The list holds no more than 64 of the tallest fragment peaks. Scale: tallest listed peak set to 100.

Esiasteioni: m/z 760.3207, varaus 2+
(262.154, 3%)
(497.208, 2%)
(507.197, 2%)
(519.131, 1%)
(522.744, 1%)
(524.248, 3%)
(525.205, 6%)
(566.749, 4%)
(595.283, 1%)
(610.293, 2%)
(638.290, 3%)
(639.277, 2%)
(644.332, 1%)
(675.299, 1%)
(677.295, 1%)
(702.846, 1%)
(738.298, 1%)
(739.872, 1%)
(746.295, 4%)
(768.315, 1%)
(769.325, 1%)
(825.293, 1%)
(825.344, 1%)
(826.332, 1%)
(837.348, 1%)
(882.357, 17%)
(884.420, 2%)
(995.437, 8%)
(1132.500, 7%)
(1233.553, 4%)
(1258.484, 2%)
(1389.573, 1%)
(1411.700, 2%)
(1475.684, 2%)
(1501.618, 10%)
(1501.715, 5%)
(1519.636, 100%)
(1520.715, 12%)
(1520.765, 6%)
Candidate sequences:
* NGDTHLGGEDFDSR (very high, 99%)
Modified residues: none | Theoretical neutral mass: 1518.6335 Da | Share of listed intensity explained: 74% | Backbone bonds with an ion: 9 of 13 | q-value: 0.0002 | From protein: Chaperone protein DnaK (dnaK, P0A6Z0) | Position in protein: 222-235 | Neutral mass: 1518.627 Da | Cleavage: one end was not made by the enzyme
Matched peaks: p+ 1519.636, y8+ 882.357, y9+ 995.437, y10+ 1132.500, b5+ 525.205, y11+ 1233.553, y10++ 566.749, y4+ 524.248, y2+ 262.154, b6+ 638.290, b12+ 1258.484, y5+ 639.277, a6+ 610.293, a5+ 497.208, b5-H2O+ 507.197, b7-H2O+ 677.295, y7+ 825.344, y6+ 768.315

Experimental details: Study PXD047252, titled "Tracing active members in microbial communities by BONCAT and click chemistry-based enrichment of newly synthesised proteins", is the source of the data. The study covers Saccharomyces cerevisiae and Escherichia coli str. K-12 substr. W3110. Conditions of this sample: extract: newly synthesised protein eluate (amino acid-blocked streptavidin beads). Protein digestion was performed with trypsin. Data were collected on Bruker Daltonics timsTOF series.